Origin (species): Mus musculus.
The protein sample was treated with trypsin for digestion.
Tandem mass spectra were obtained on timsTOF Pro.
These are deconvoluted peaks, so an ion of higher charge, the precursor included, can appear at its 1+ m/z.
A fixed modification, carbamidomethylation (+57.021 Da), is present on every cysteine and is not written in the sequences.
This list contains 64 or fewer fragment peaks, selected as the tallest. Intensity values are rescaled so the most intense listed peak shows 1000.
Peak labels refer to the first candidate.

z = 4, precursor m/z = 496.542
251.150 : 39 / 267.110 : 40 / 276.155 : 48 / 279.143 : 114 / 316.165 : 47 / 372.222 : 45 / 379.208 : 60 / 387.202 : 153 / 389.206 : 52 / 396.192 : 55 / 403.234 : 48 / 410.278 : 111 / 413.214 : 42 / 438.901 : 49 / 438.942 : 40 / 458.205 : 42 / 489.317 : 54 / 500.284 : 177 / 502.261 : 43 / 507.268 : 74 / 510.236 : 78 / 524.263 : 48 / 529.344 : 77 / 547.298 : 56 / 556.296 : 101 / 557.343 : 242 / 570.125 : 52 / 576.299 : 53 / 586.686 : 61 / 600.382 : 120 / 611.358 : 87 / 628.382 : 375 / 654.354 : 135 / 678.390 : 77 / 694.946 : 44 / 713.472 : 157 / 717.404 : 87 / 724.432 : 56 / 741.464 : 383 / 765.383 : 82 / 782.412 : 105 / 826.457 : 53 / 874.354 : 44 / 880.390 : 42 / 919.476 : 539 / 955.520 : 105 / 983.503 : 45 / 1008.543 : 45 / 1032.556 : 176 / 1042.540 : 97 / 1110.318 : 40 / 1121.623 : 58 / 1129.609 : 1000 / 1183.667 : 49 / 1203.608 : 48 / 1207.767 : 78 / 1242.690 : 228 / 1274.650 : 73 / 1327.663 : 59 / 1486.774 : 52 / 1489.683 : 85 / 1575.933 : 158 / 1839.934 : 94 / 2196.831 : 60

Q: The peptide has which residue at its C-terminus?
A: Residue: lysine (K).

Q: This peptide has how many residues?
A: It has 17 residues.

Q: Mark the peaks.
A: internal IH 251.150; internal HE 267.110; y2+ 276.155; internal PAF 316.165; internal IHQ 379.208; internal PAFA 387.202; y3-NH3+ 396.192; internal AFAL 403.234; b4+ 410.278; y3+ 413.214; internal PAFAL 500.284; internal HQLQ 507.268; y9-H2O++ 556.296; b5+ 557.343; a6+ 600.382; b6-NH3+ 611.358; b6+ 628.382; y5+ 654.354; y11++ 678.390; a7+ 713.472; internal PIHQLQ 717.404; b7-NH3+ 724.432; b7+ 741.464; y6-NH3+ 765.383; y6+ 782.412; y7+ 919.476; y8+ 1032.556; y9+ 1129.609; y10+ 1242.690

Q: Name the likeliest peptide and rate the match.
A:
1. KLPAFALIPIHQLQHEK (very high)

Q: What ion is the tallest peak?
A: The ion y9+ gives the peak at m/z 1129.609; it corresponds to the last 9 residues (PIHQLQHEK), charge 1+.